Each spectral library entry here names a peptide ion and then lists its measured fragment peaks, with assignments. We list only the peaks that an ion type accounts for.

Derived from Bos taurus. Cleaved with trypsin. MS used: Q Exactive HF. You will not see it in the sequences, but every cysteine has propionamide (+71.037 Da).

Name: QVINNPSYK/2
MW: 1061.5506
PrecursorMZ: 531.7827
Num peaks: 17
84.045 12 immonium Q-NH3
84.081 37 immonium K-NH3
86.097 100 immonium L/I
101.071 16 a1
129.102 46 y1-H2O
130.086 27 y1-NH3
136.075 21 immonium Y
147.112 41 y1
200.139 46 a2
210.124 20 b2-H2O
228.134 22 b2
310.177 15 y2
494.261 29 y4
522.777 60 precursor-H2O^2+
608.305 16 y5
722.344 28 y6
835.423 39 y7
Chance of being right: 99%

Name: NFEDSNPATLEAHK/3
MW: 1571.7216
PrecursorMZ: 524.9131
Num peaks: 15
110.071 40 immonium H
120.080 100 immonium F
129.102 96 y1-H2O
130.086 26 y1-NH3
147.112 44 y1
234.123 76 a2
262.118 31 b2
433.738 29 y8^2+
451.229 19 internal LEAH
484.248 14 y4
534.275 12 y10^2+
597.335 17 y5
698.382 50 y6
769.414 22 y7
848.454 16 y8-H2O
Chance of being right: 99%